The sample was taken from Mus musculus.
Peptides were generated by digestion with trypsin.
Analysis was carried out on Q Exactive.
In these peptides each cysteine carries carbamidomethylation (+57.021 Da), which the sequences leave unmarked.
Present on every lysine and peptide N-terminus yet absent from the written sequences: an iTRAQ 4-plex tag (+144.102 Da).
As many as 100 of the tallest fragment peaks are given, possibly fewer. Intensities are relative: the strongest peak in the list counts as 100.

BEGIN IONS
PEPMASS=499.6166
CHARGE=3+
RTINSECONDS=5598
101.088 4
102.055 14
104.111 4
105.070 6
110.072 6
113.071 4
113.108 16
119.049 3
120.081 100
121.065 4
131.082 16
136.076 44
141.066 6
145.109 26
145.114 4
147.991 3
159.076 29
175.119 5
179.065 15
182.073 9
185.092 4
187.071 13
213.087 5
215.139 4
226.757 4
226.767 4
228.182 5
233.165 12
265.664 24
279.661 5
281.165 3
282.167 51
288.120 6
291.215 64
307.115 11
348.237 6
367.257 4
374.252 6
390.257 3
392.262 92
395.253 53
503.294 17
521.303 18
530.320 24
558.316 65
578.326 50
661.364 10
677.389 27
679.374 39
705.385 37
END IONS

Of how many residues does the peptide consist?
Its length is 10 residues.

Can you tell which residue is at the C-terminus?
Lysine, symbol K.

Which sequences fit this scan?
HIYFITGETK
P(correct): 0.99

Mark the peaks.
102.06 (immonium E) | 110.07 (immonium H) | 120.08 (immonium F) | 131.08 (internal TG-CO) | 136.08 (immonium Y) | 141.07 (internal TG-H2O) | 145.11 (cleaved tag) | 159.08 (internal TG) | 187.07 (internal GE) | 215.14 (internal IT) | 279.66 (b(3)++) | 282.17 (b(1)+) | 288.12 (internal TGE) | 291.22 (y(1)+) | 367.26 (a(2)+) | 374.25 (y(2)-H2O+) | 392.26 (y(2)+) | 395.25 (b(2)+) | 503.29 (y(3)-H2O+) | 521.30 (y(3)+) | 530.32 (a(3)+) | 558.32 (b(3)+) | 578.33 (y(4)+) | 661.36 (y(5)-H2O+) | 677.39 (a(4)+) | 679.37 (y(5)+) | 705.39 (b(4)+)

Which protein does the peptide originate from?
Heat shock protein HSP 90-alpha (Hsp90aa1, P07901), residues 491 to 500.